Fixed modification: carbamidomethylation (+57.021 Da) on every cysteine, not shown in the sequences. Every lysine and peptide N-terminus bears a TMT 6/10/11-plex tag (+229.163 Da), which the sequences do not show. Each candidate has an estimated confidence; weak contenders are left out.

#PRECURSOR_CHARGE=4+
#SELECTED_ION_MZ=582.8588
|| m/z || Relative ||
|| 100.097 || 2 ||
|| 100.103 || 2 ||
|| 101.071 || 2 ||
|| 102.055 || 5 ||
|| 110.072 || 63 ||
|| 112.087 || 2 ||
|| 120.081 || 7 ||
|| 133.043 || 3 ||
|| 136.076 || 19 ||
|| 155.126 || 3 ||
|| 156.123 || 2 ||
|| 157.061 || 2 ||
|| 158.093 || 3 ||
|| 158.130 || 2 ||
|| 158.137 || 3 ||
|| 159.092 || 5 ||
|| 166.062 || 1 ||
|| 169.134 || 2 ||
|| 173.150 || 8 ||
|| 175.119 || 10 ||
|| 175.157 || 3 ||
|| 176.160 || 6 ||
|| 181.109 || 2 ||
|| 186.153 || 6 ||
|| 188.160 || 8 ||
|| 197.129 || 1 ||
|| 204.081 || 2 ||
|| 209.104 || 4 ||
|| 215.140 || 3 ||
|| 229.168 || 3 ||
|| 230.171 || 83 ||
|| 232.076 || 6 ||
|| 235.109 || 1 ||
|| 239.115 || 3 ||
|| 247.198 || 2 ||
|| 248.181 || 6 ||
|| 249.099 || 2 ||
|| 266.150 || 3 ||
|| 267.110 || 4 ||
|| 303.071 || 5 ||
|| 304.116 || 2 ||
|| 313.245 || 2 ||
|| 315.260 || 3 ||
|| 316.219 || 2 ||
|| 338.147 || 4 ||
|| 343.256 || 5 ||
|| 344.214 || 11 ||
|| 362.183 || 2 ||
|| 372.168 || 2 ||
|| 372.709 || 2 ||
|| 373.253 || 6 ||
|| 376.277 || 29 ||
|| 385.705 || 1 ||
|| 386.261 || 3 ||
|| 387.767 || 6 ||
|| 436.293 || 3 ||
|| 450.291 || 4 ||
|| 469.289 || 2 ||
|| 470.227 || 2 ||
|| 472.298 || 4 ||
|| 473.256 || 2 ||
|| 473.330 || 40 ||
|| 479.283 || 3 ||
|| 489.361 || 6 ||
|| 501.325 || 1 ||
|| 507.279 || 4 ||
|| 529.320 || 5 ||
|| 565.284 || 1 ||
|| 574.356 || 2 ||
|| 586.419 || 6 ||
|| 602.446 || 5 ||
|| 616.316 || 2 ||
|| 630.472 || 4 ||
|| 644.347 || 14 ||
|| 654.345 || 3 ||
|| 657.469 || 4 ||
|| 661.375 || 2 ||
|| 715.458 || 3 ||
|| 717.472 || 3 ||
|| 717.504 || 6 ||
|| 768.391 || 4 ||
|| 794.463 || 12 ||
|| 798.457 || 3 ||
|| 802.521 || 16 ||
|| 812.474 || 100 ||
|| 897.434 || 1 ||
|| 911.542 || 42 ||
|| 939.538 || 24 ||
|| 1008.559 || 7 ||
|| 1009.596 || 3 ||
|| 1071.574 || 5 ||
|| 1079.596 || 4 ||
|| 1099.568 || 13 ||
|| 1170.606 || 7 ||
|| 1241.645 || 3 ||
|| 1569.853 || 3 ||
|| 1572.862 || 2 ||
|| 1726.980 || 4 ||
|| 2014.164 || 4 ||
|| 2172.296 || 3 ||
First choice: NYFNEKKDILK (confidence 0.99)
PTMs: only the fixed ones | Formula: C97[13C]16H182N20[15N]4O27 | Calculated monoisotopic mass: 2327.4024 Da | Share of listed intensity explained: 25% | Backbone bonds with an ion: 9 of 10 | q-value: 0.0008 | Protein: Small ribosomal subunit protein mS31 (MRPS31, Q92665) | Organism: Homo sapiens | Observed mass: 2327.406 Da
Interpreted peaks:
  102.055 immonium E
  120.081 immonium F
  136.076 immonium Y
  230.171 intact tag
  316.219 a1
  344.214 b1
  376.277 y1
  479.283 a2
  489.361 y2
  507.279 b2
  602.446 y3
  654.345 b3
  717.472 y4
  768.391 b4
  897.434 b5
  1726.980 b8

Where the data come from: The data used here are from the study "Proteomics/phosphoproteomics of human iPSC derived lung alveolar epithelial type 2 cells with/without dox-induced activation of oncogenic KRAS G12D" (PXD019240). The biological source of the sample is Homo sapiens. Sample details: strain: iPSC line with NKX2-1 GFP and SFTPC tdTomato reporters; material: iPSC-derived alveolar epithelial type 2 cells; genotype: doxycycline-inducible KRAS G12D in AAVS1; extract: whole proteome; tmt mix: doxycycline vs vehicle. Enzymatic digestion was performed using trypsin. Spectra from Q Exactive HF-X. The peak lists were processed by MaxQuant, which moves fragments of known charge to their 1+ m/z.